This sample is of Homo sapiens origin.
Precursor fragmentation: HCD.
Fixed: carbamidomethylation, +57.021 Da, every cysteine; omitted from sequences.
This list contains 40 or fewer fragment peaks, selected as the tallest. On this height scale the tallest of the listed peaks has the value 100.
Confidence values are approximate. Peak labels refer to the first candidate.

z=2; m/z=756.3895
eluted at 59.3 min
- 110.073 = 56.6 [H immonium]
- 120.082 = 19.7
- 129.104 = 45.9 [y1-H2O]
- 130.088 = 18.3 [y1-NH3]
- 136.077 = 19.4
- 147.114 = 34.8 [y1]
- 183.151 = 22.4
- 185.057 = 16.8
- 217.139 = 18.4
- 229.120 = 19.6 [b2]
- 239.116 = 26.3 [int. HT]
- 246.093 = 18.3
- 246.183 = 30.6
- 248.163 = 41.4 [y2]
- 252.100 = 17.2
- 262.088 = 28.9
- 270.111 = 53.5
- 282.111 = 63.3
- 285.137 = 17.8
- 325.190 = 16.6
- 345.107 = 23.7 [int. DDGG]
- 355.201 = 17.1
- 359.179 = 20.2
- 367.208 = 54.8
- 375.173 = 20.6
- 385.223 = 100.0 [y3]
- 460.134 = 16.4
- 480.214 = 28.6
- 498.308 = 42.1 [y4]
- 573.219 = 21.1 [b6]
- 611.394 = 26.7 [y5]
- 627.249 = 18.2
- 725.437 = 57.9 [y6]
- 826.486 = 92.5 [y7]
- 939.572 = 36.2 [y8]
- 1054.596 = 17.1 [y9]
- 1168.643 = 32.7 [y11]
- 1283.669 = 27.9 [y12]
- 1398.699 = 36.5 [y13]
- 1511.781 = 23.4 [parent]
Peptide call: LDDGGDLTNLIHTK (99%)
Elemental formula: C64H106N18O24
Theoretical neutral mass: 1510.7627 Da
Share of listed intensity explained: 60%
From protein: Adenosylhomocysteinase (AHCY, P23526)
Species: Homo sapiens
Measured neutral mass: 1510.764 Da
Stretches of unproven order: none